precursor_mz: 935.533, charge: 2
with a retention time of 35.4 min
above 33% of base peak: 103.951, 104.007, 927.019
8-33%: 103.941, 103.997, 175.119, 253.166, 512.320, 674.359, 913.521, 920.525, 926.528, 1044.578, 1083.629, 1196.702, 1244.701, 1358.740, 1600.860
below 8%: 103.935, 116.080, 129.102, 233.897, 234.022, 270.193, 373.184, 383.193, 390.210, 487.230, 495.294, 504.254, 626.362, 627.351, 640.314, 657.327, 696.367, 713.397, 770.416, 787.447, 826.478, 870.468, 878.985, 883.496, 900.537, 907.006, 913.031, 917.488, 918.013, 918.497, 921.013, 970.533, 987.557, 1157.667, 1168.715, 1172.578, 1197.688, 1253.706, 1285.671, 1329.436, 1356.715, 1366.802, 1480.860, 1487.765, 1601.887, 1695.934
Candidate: IRIENSIGSLIGLNNTR 99%
Chemical formula: C79H140N26O26
Theoretical neutral mass: 1869.0432 Da
Intensity explained: 52%
From protein: Ig-like domain-containing protein (Celly_3260, F0RF61)
Protein positions: 176-192
Stretches of unproven order: N15-T16
Interpreted peaks: 175.119 = y1 +R, 390.210 = y3 +NT, 504.254 = y4 +N, 674.359 = y6 +GL, 787.447 = y7 +I, 900.537 = y8 +L, 987.557 = y9 +S, 1044.578 = y10 +G, 1157.667 = y11 +I, 1244.701 = y12 +S, 1358.740 = y13 +N, 1487.765 = y14 +E, 1600.860 = y15 +I, 878.985 = y16++ +R, 270.193 = b2 +IR, 512.320 = b4 +IE, 626.362 = b5 +N, 713.397 = b6 +S, 826.478 = b7 +I, 883.496 = b8 +G, 970.533 = b9 +S, 1083.629 = b10 +L, 1196.702 = b11 +I, 1253.706 = b12 +G, 1366.802 = b13 +L, 1480.860 = b14 +N, 1695.934 = b16 +NT, 373.184 = y3-NH3, 487.230 = y4-NH3, 657.327 = y6-NH3, 770.416 = y7-NH3, 870.468 = y16-NH3++, 253.166 = b2-NH3, 495.294 = b4-NH3, 696.367 = b6-NH3, 926.528 = precursor-H2O++, 927.019 = precursor-NH3++

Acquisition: Organisms in this study: Cellulophaga lytica and Pseudosulfitobacter pseudonitzschiae. Recorded for this sample: material: cells from agar colonies; medium: RMAR agar (1.2% agar). Digestion enzyme: trypsin. Spectra were acquired by HCD fragmentation; the instrument was Orbitrap Exploris 480.